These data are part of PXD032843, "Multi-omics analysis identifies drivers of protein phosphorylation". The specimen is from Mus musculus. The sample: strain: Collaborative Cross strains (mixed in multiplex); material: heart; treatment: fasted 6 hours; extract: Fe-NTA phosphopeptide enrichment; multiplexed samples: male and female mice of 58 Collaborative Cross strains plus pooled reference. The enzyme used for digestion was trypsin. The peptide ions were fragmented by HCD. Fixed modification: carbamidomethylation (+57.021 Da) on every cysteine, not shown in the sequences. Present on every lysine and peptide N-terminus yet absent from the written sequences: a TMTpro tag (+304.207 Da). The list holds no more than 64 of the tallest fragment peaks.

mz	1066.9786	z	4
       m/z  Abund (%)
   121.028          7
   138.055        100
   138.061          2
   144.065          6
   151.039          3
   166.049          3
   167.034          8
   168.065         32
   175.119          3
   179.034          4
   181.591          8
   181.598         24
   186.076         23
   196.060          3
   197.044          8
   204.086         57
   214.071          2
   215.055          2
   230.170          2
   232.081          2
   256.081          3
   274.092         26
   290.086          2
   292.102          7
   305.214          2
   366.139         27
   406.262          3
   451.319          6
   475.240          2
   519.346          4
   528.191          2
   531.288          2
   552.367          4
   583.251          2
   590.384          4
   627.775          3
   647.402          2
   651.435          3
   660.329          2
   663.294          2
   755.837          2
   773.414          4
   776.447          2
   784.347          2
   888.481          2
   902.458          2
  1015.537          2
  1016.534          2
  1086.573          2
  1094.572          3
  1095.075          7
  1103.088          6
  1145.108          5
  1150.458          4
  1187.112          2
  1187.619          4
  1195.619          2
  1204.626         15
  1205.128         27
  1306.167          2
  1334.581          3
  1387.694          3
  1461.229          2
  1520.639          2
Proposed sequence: TLAGEN[+2058.7145]QTALEIEELNR isolated at M+1 [good, 90%]
PTMs: an N-glycan of composition HexNAc4Hex4NeuAc1NeuGc1 on N6
Chemical formula: C165[13C]7H284N30[15N]2O91
Calculated mass: 4262.8755 Da
Intensity explained: 73%
Bonds covered: 13 of 16
Protein match: Laminin subunit gamma-1 (Lamc1, P02468)
Residues: 1216-1232
Measured neutral mass: 4263.885 Da (M+1 peak)
Order not shown by the fragments: N6-Q7, E14-N16
Fragment matches: 175.119 is y1+; 531.288 is y4+; 660.329 is y5+; 773.414 is y6+; 902.458 is y7+; 1015.537 is y8+; 1086.573 is y9+; 1187.619 is y10+; 406.262 is b1+; 519.346 is b2+; 590.384 is b3+; 647.402 is b4+; 776.447 is b5+; 138.055 is HexNAc fragment; 144.065 is HexNAc fragment; 168.065 is HexNAc-2H2O; 186.076 is HexNAc-H2O; 204.086 is HexNAc; 274.092 is NeuAc-H2O; 290.086 is NeuGc-H2O; 292.102 is NeuAc; 366.139 is HexHexNAc; 528.191 is Hex2HexNAc; 1103.088 is Y0++; 1204.626 is Y1++; 1306.167 is Y2++; 305.214 is whole tag; 1016.534 is y8+ isotope; 1205.128 is Y1++ isotope